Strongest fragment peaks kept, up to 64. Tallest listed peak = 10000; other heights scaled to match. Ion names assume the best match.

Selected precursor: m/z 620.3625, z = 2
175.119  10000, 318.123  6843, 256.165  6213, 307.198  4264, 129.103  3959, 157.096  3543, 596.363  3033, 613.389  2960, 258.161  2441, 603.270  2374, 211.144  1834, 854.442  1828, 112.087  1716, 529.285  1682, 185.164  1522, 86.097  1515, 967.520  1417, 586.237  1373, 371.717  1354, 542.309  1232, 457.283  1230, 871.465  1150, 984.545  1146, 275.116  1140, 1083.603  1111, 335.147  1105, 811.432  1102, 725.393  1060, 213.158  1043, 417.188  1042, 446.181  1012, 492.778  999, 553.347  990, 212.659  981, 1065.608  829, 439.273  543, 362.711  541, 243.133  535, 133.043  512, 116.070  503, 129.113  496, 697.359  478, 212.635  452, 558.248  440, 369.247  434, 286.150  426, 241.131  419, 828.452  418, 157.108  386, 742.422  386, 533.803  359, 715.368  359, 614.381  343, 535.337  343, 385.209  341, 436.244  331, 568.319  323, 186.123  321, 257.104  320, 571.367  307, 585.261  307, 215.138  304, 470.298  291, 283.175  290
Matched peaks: y1 (175.12), y5 (613.39), y5^2 (307.20), y6 (742.42), y6^2 (371.72), y7 (871.47), y7^2 (436.24), y8 (984.55), y8^2 (492.78), y9 (1083.60), y9^2 (542.31), b2 (157.10), b3 (256.17), b4 (369.25), b10 (1065.61), y1-H2O (157.11), y5-NH3 (596.36), y6-NH3 (725.39), y6-H2O^2 (362.71), y7-NH3 (854.44), y8-NH3 (967.52), y9-NH3^2 (533.80), a2 (129.10), int(VI-CO) (185.16), int(GK) (186.12), int(VI) (213.16), int(IE-CO) (215.14), int(IE) (243.13), int(PGK) (283.18), int(PGKR) (439.27), imm. L/I (86.10), imm. R-NH3 (112.09), imm. R (129.11)
Top hit: GVVIEEPGKRR [99%]
PTMs: none | Molecular formula: C53H94N18O16 | Bonds covered: 6 of 10 | Protein match: Outer membrane protein OmpA (SAMN04488557_2731, A0A1I7NQ16) | Location: 274-284 | Observed mass: 1238.710 Da | Order not shown by the fragments: G1-V2, P7-R10

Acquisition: Taxonomy: Hyphomicrobium sp. MC8b. Cell pellets lysed in LDS buffer with bead beating; short SDS-PAGE, single gel band in-gel trypsin digestion; nanoLC C18 90-min gradient on Q Exactive HF, Top20 data-dependent HCD, label-free quantification. The sample: strain: MC8b; material: cells; medium: mineral minimal medium; time: exponential phase; genome: PRJEB40967. Digestion enzyme: trypsin. MS instrument: Q Exactive HF.